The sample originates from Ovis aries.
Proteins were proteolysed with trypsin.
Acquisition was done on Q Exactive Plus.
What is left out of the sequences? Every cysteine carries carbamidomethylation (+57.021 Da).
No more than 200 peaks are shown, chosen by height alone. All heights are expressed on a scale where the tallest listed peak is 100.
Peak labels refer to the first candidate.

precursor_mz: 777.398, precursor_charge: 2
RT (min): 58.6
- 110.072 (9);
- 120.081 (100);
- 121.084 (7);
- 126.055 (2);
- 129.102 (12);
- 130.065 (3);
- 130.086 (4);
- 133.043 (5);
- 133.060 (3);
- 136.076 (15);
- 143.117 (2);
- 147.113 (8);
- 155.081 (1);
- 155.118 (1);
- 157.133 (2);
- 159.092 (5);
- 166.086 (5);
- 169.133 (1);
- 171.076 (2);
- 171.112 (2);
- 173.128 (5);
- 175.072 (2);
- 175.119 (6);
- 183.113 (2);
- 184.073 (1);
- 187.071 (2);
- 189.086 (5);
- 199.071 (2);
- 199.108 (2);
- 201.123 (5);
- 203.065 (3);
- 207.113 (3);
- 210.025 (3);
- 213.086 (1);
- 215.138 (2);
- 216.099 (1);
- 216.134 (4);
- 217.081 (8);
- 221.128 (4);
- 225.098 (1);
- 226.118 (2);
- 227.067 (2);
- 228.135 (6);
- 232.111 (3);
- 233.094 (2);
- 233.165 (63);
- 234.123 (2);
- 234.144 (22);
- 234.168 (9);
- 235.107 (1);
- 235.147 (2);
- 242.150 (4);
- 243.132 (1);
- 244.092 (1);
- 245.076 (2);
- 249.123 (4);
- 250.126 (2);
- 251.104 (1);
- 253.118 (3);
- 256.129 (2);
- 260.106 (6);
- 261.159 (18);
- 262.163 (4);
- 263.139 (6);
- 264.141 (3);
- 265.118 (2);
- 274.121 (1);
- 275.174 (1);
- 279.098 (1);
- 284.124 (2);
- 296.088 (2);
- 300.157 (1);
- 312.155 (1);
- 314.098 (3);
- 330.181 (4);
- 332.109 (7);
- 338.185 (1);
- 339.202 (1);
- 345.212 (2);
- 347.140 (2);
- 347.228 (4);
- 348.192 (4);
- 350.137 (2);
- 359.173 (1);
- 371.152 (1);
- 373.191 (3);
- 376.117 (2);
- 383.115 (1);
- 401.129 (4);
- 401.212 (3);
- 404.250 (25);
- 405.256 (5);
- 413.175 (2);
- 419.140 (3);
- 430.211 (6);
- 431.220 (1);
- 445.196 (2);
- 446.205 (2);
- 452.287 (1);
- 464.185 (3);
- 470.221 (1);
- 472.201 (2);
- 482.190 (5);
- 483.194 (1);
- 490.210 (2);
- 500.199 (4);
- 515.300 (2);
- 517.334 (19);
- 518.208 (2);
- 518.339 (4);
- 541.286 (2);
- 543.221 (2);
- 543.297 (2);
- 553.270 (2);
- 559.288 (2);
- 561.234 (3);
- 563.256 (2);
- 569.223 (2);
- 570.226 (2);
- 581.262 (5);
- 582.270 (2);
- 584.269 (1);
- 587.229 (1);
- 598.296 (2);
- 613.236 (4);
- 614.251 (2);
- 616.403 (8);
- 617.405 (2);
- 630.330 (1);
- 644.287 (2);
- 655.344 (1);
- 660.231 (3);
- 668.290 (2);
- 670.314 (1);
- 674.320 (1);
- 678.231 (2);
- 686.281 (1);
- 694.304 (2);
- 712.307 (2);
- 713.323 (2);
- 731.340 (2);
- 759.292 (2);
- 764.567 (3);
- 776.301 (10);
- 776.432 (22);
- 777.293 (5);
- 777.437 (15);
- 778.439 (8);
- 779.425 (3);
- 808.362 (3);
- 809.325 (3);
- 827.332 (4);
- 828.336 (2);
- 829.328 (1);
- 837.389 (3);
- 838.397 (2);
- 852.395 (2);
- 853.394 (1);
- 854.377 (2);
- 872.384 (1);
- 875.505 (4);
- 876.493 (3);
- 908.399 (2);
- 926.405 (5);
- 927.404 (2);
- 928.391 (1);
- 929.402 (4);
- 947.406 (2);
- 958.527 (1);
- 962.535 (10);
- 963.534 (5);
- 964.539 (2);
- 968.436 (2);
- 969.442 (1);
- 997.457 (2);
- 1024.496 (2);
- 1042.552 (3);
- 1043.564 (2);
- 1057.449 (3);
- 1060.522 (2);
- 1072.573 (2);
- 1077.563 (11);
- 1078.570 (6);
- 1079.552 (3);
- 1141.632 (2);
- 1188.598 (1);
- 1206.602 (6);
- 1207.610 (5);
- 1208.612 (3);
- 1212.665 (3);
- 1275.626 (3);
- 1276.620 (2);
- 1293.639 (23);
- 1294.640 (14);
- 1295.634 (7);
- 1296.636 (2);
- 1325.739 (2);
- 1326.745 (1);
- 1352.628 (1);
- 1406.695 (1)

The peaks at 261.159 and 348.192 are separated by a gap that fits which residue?
The peaks are 87.033 apart, matching serine (S) with residue mass 87.032.

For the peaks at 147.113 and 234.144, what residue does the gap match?
For a gap of 87.031, the match is serine (S), with residue mass 87.032.

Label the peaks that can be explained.
y1 = 147.113, y2 = 234.144, y3 = 347.228, y4 = 404.250, y5 = 517.334, y6 = 616.403, y8 = 875.505, y9 = 962.535, y10 = 1077.563, y11 = 1206.602, y12 = 1293.639, b2 = 261.159, b3 = 348.192, y1-H2O = 129.102, y1-NH3 = 130.086, y2-H2O = 216.134, y10-NH3 = 1060.522, y11-H2O = 1188.598, y12-H2O = 1275.626, b3-H2O = 330.181, a2 = 233.165, internal-LG-CO = 143.117, internal-LG = 171.112, internal-LS-CO = 173.128, internal-DS-CO = 175.072, internal-LS-H2O = 183.113, internal-SE-CO = 189.086, internal-SE-H2O = 199.071, internal-LS = 201.123, internal-DS = 203.065, internal-SE = 217.081, internal-ED-H2O = 227.067, internal-VC-CO = 232.111, internal-ED = 245.076, internal-VC = 260.106, internal-SED-H2O = 314.098, internal-SED = 332.109, internal-SVC = 347.140, internal-VCV = 359.173, internal-CVL = 373.191, internal-SEDS = 419.140, internal-CVLG = 430.211, internal-LSED = 445.196, internal-SVCV = 446.205, imm(F) = 120.081, imm(C(cam)) = 133.043, imm(F) M+1 = 121.084, a2 M+1 = 234.168, y2 M+1 = 235.147, b2 M+1 = 262.163, y4 M+1 = 405.256, y5 M+1 = 518.339, y6 M+1 = 617.405, y9 M+1 = 963.534, y9 M+2 = 964.539, y10 M+1 = 1078.570, y11 M+1 = 1207.610, y11 M+2 = 1208.612, y12-H2O M+1 = 1276.620, y12 M+1 = 1294.640, y12 M+2 = 1295.634, y12 M+3 = 1296.636

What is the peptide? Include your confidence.
FLSEDSVCVLGISK (99%)

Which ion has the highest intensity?
Assignment for m/z 120.081: imm(F), i.e. the immonium ion of phenylalanine.

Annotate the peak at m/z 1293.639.
The m/z 1293.639 peak is y12, meaning the last 12 residues (SEDSVCVLGISK), charge 1+.

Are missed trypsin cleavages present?
The peptide contains none.